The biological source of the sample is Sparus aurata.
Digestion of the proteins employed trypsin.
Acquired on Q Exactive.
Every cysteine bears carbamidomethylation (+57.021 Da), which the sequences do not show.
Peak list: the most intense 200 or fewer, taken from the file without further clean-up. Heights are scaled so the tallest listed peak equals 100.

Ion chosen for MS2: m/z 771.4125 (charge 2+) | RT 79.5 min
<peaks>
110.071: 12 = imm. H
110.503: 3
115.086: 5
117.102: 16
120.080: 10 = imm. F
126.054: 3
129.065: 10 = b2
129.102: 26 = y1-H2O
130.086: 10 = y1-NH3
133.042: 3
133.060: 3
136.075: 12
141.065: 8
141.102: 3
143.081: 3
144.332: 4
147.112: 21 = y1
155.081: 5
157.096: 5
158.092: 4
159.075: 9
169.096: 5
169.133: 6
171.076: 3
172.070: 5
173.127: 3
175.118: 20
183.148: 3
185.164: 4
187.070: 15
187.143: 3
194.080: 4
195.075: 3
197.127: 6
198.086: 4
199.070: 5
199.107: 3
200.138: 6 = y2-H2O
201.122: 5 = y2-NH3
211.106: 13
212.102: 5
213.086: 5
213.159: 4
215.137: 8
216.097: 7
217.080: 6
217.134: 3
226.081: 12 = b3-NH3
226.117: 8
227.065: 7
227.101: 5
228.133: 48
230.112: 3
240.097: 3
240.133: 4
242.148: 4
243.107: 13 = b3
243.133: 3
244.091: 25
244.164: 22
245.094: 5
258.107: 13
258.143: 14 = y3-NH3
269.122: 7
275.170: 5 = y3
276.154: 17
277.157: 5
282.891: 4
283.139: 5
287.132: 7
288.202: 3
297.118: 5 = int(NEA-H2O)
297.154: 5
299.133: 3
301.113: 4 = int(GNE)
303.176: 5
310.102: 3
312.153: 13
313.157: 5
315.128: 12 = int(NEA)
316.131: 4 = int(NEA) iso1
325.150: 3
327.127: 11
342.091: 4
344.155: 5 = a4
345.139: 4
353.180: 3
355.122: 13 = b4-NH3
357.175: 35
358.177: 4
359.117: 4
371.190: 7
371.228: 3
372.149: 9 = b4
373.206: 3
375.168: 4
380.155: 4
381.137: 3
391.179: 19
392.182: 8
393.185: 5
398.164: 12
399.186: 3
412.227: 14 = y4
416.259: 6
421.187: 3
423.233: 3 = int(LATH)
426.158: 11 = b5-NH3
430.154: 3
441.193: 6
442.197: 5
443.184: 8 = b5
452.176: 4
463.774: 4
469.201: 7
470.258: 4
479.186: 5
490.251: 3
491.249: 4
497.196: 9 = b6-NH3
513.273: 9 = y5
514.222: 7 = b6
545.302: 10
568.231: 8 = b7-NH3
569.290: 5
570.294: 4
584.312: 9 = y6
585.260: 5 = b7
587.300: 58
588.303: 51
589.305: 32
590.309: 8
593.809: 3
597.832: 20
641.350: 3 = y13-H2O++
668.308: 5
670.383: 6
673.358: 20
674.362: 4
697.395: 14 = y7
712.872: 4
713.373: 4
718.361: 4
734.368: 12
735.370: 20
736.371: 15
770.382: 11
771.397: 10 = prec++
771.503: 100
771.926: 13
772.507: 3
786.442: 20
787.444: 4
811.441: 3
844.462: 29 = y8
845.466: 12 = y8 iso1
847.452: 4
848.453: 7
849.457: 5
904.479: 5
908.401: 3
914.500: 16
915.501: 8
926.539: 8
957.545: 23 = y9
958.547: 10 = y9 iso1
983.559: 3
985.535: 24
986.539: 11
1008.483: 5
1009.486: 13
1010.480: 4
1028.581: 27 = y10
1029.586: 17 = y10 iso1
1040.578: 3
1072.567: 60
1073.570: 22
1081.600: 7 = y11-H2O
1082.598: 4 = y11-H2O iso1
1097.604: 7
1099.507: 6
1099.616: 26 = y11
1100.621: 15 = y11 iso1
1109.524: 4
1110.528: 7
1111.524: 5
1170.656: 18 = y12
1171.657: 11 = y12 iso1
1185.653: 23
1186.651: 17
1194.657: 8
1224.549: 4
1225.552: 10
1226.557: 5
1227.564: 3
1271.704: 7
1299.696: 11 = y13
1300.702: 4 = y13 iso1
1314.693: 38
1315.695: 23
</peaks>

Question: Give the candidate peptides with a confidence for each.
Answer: AGNEAAALFLATHGAK, highly likely

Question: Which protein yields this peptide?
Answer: Ankyrin repeat and FYVE domain containing 1 (ANKFY1, A0A671U098), residues 475 to 490.